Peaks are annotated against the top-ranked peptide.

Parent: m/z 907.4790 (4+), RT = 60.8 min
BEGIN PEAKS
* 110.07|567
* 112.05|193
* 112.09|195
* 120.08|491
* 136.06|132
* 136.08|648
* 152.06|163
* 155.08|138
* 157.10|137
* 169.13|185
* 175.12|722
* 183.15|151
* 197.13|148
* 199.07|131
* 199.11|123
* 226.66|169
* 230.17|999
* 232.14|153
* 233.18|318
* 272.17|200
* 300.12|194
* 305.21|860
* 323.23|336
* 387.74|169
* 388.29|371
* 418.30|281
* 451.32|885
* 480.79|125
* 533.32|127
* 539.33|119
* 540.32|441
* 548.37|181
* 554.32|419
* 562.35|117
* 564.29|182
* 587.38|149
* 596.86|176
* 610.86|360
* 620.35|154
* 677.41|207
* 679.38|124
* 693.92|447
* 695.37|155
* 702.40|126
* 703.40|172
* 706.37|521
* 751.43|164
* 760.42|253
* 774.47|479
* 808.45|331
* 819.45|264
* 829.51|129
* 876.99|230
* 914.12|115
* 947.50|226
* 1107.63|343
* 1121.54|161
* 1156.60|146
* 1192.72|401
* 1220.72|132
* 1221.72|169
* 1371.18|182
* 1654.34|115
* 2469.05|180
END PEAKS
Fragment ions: y1 +K[+304.2071] = 451.32, y3 +PE = 677.41, y4 +P = 774.47, y4++ = 387.74, y9++ = 693.92, y10++ +D = 751.43, y13++ +NYD = 947.50, b6++ = 480.79, b7 +F = 1107.63, b7++ = 554.32, b8 +I = 1220.72, b8++ = 610.86, b11++ +PSD = 760.42, b21+++ = 914.12, y2-H2O = 562.35, a8 = 1192.72, internal PSD = 300.12, imm(R-NH3) = 112.09, imm(F) = 120.08, imm(Y) = 136.08, intact tag = 305.21, b8 13C = 1221.72
Likeliest peptide: [+304.2071]-GRPITMFIPSDVDNYDDIRTELPPEK[+304.2071]
Match confidence: 90%
Mods: a TMTpro tag on the N-terminus and a TMTpro tag on K26
Calculated monoisotopic mass: 3625.8947 Da
Explained intensity: 43%
Backbone bonds with an ion: 11 of 25
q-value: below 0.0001
From protein: Echinoderm microtubule-associated protein-like 4 (EML4, Q9HC35)
Location: 233-258
Observed mass: 3625.887 Da
Residues whose order the peaks leave open: G1-M6, P9-D11, V12-D13, N14-D16, I18-E21, P24-E25

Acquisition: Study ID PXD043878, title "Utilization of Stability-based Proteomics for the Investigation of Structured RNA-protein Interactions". Organism: Homo sapiens. Conditions of this sample: strain: LNCaP; material: nuclear lysate. Digestion protease: trypsin. The instrument in this experiment was Orbitrap Exploris 480; ions were fragmented by HCD.